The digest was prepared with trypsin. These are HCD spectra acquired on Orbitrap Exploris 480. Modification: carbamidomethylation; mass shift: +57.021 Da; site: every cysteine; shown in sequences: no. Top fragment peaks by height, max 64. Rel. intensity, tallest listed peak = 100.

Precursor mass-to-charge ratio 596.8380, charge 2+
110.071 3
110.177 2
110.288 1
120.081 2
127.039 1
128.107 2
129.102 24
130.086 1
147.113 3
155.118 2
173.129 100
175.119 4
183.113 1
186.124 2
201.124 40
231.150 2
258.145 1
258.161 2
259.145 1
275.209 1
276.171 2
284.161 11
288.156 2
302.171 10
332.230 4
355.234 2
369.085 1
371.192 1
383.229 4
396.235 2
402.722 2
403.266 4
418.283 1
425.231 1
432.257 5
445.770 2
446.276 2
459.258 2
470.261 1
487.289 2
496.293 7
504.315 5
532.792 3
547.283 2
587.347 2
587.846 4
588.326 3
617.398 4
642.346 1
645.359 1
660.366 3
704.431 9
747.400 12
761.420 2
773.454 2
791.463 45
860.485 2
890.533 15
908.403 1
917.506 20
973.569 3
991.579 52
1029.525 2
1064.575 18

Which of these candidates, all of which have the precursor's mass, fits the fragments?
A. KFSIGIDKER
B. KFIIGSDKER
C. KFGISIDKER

C
The matched b and y ions number 10 for A, 10 for B and 13 for C.

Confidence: 99%
Annotation: y1 at 175.119, y3 at 432.257, y4 at 547.283, y5 at 660.366, y6 at 747.400, y7 at 860.485, y8 at 917.506, y8 2+ at 459.258, y9 at 1064.575, y9 2+ at 532.792, b2 at 276.171, b4 at 446.276, b7 at 761.420, b2-H2O at 258.161, b2-NH3 at 259.145, a4 at 418.283, p-NH3 2+ at 588.326, imm(F) at 120.081
Another precursor seems to contribute: TVTVSSLTAGKK (2+, m/z 596.35): y1 at 147.113, b2 at 201.124, y2 at 275.209, b3 at 302.171, y3 at 332.230, y4 at 403.266, y5 at 504.315, y6 at 617.398, y7 at 704.431, y8 at 791.463, y9 at 890.533, y10 at 991.579